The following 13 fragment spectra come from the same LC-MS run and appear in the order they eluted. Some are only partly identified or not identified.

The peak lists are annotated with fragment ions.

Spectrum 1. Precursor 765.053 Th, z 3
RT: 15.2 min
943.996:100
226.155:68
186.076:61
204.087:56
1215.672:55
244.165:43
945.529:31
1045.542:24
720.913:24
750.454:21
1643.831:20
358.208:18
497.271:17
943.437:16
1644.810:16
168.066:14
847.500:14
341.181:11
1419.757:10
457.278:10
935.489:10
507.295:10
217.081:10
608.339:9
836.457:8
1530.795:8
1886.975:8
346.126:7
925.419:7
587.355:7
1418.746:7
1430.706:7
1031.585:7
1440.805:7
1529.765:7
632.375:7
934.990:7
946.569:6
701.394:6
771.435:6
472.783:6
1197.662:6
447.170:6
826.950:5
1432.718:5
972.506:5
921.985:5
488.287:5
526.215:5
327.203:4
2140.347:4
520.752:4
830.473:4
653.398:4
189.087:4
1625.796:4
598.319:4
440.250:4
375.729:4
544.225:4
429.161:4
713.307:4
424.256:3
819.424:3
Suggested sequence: no peptide assigned

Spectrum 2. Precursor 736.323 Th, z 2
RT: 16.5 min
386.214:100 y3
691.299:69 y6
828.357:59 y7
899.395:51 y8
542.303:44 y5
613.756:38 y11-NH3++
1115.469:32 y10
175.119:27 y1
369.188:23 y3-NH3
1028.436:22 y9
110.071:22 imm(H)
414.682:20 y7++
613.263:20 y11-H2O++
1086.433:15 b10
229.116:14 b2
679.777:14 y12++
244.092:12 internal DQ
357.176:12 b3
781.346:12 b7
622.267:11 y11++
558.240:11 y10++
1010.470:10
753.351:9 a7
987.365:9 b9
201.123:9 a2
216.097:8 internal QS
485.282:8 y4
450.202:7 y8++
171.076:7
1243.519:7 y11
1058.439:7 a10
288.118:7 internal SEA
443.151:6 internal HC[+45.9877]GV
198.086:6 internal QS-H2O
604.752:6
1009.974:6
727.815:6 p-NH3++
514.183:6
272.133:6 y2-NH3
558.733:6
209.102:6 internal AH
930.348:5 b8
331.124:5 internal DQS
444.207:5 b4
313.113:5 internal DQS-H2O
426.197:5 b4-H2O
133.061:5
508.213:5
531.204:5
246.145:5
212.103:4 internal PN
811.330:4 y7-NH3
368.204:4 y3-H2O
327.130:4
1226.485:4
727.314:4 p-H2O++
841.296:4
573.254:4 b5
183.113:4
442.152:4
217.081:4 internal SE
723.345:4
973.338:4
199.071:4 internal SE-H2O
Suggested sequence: LDQSEAHC[+45.9877]GVPNR (90%)
Protein match: Larval serum protein 2 (Lsp2, Q24388)

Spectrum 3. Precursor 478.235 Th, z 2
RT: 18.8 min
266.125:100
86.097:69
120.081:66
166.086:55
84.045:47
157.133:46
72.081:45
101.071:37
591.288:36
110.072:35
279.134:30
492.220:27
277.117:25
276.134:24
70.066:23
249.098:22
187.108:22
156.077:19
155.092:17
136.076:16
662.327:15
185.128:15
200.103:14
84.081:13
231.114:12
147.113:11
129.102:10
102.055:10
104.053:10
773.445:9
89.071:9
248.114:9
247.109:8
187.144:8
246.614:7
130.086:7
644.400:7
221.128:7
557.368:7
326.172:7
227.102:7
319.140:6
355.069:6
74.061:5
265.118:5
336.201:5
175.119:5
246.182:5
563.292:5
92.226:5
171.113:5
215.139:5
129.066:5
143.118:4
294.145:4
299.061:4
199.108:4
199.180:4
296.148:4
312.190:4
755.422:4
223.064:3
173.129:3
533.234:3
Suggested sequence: unidentified

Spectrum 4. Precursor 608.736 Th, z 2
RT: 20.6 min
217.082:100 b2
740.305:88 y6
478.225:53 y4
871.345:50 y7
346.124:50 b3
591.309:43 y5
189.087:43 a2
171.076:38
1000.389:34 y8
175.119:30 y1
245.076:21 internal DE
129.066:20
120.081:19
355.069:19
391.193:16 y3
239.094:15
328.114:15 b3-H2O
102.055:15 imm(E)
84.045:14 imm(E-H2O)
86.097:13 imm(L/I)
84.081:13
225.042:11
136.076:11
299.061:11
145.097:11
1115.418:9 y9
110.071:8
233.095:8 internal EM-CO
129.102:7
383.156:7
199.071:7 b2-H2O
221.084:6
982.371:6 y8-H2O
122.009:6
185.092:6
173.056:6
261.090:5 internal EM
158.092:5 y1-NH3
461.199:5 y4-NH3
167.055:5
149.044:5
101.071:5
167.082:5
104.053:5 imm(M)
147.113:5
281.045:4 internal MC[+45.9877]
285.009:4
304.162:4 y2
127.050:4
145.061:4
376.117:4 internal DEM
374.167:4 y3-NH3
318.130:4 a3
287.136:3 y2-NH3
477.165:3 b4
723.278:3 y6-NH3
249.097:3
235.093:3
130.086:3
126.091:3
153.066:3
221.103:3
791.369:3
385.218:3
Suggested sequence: TDEMC[+45.9877]LSSER (90%)
Protein match: Hemolectin, isoform A (Hml, Q9VU94)

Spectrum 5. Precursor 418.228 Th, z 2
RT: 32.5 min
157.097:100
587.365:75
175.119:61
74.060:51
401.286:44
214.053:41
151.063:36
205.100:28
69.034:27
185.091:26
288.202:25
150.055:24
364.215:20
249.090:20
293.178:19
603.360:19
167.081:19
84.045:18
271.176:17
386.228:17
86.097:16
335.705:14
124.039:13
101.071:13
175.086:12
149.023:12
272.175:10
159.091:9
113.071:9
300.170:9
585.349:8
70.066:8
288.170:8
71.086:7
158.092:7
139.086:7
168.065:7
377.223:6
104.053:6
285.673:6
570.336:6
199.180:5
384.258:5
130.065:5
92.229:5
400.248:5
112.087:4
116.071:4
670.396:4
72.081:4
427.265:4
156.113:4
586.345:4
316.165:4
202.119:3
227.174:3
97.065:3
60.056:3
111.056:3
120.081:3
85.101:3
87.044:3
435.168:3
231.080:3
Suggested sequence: not identified

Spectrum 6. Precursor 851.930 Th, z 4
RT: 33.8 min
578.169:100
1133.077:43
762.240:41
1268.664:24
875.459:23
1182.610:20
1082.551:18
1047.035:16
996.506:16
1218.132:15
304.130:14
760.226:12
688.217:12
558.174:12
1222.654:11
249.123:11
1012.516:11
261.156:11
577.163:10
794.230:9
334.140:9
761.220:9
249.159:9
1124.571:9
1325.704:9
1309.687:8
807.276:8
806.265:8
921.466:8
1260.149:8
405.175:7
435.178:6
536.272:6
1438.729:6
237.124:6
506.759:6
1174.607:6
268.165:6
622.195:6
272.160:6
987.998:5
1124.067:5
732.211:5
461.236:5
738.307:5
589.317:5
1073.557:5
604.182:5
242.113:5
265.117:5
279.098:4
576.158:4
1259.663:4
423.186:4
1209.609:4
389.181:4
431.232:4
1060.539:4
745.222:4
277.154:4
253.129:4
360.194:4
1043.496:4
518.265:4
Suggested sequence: no reliable match

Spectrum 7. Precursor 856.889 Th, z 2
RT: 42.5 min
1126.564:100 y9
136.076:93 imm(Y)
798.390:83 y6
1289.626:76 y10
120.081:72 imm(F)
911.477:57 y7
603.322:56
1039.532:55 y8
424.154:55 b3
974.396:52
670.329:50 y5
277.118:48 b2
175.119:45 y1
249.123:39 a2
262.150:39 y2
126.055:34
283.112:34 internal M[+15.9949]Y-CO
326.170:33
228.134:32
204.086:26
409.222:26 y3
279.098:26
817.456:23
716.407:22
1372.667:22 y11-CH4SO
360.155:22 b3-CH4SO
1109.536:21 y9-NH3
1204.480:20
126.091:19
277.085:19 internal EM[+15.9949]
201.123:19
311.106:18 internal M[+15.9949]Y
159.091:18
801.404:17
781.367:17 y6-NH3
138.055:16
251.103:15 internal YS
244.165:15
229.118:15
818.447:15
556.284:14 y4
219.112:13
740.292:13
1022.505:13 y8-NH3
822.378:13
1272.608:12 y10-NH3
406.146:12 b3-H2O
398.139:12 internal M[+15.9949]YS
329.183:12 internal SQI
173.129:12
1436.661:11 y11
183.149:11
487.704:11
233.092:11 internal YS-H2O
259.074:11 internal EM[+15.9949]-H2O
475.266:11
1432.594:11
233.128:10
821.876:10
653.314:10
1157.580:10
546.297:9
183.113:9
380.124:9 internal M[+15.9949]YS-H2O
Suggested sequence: FEM[+15.9949]YSQIQNFFSR (99%)
Protein match: Larval serum protein 1 gamma chain (Lsp1gamma, P11997)

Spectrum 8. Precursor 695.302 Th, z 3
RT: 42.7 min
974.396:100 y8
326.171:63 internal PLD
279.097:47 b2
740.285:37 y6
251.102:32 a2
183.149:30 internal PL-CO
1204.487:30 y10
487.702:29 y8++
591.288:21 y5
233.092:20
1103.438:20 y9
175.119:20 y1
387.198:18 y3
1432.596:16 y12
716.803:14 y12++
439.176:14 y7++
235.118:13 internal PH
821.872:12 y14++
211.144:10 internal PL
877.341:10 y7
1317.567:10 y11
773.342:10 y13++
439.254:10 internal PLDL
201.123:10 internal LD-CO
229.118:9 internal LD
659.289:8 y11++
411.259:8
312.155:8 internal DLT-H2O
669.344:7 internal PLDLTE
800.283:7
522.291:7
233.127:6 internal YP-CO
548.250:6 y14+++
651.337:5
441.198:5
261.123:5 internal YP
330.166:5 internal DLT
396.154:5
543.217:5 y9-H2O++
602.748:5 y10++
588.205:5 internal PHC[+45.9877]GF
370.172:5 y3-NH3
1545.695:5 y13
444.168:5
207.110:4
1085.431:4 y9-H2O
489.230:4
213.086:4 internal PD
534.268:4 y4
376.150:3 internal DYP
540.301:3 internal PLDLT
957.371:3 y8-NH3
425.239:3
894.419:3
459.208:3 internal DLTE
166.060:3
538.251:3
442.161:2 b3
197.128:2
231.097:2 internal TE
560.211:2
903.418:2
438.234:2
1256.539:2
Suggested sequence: YDYPLDLTEPHC[+45.9877]GFPDR (90%)
Protein match: Larval serum protein 1 alpha chain (Lsp1alpha, P11995)

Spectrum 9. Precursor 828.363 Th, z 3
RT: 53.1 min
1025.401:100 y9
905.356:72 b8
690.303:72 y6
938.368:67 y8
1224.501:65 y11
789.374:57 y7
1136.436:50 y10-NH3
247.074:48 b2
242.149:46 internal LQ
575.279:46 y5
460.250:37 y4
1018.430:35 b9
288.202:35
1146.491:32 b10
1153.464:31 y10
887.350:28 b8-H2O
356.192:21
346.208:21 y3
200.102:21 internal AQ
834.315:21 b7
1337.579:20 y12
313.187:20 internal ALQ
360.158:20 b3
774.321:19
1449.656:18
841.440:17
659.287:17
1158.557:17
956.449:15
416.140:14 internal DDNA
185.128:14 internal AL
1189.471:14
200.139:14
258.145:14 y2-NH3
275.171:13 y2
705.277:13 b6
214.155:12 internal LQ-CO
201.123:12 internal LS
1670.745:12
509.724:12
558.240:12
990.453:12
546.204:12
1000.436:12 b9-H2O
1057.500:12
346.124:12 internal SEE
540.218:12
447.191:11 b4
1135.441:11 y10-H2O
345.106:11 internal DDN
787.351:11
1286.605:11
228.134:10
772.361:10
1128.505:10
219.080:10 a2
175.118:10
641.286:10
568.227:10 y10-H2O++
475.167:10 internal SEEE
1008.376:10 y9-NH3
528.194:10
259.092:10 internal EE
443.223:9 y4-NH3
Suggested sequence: MDLSEEEALQIAQSC[+45.9877]VDDNAQK (90%)
Protein match: Odorant-binding protein 99c (Obp99c, A9QK28)

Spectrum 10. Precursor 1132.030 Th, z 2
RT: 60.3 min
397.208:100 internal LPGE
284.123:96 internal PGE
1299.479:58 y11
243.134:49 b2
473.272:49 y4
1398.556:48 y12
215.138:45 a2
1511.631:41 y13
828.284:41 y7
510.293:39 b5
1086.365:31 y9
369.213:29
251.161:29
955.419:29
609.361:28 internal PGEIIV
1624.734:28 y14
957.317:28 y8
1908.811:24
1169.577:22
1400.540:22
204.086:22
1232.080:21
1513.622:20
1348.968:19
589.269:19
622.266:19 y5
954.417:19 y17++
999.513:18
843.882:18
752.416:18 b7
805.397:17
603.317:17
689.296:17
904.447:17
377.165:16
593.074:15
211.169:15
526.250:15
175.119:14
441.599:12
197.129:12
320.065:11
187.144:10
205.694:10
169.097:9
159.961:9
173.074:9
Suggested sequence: ELLPGEIIVNVEEGC[+45.9877]C[+45.9877]PTQK (90%)
Protein match: Hemolectin (Hml, Q9U5D0)

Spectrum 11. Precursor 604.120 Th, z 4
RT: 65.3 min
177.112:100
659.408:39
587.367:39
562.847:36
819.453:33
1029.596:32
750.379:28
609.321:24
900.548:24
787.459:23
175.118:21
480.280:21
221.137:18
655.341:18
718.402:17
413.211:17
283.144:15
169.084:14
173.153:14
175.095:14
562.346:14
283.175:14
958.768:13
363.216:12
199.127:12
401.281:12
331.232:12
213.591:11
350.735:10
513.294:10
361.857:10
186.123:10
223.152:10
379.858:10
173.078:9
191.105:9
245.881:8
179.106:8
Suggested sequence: no confident match

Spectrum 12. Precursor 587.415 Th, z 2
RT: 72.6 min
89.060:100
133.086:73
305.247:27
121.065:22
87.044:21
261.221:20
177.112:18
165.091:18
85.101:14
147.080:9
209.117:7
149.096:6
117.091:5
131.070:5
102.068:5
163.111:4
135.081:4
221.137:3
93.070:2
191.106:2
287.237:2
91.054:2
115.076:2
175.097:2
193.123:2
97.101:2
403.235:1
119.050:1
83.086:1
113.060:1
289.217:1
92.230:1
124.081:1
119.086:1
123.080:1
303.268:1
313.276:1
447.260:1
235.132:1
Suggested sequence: unknown

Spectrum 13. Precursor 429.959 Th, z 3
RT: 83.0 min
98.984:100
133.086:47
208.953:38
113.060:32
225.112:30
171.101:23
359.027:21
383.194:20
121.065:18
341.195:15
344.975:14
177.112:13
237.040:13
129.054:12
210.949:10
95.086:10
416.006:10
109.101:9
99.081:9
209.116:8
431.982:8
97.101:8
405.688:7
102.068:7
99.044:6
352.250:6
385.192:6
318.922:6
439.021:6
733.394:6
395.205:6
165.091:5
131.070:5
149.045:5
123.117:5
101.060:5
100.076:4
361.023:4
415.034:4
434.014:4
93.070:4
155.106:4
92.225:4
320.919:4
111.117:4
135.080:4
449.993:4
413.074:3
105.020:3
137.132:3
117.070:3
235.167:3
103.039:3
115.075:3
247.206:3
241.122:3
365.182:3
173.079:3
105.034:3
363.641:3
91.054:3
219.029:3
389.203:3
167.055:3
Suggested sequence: unidentified

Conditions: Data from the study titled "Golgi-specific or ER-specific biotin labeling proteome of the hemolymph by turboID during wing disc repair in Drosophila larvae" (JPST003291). Organism of origin: Drosophila melanogaster. Sample details: material: larval hemolymph; genotype: fat body Mgat2-V5-TurboID (Golgi-targeted); treatment: wing disc ablation. The peptides result from digestion with trypsin. Recorded with HCD fragmentation (instrument: Q Exactive).